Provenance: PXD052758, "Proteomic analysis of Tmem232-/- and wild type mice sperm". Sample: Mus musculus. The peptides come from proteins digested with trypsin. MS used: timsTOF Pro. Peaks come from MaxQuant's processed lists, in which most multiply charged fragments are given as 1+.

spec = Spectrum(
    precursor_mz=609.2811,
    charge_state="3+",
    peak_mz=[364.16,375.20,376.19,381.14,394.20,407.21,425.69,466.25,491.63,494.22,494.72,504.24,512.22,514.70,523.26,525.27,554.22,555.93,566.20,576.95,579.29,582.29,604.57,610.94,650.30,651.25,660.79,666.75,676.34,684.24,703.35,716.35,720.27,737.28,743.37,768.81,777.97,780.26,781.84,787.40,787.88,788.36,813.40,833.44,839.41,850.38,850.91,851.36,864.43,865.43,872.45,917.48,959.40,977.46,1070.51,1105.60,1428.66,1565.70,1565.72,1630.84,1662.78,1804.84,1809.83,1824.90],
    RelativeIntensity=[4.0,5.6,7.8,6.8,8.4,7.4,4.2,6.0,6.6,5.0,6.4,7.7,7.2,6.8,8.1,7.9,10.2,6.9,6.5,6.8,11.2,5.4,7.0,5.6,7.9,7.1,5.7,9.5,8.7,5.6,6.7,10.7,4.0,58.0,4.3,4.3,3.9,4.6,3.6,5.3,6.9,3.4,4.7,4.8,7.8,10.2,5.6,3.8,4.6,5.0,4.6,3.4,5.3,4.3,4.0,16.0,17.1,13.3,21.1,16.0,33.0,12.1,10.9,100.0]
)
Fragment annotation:
375.20	y3 +EAR
737.28	y6 +SC[+57.0215]D
850.38	y7 +L
425.69	y7++
494.22	y8++ +H
650.30	y11++ +VVN
1428.66	y12 +E
1565.72	y13 +H
1662.78	y14 +P
839.41	b7
720.27	y6-NH3
781.84	b13-H2O++
364.16	int PHE
Hits:
  YPHEVVNHLSC[+57.0215]DEAR, 99%
Modifications: carbamidomethylation on C11; Molecular formula: C77H116N24O26S; Precursor error: +0.1 ppm; Backbone bonds with an ion: 8 of 14; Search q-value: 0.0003; Taxon: Mus musculus; Order taken from the database: V5-N7, S10-D12, E13-R15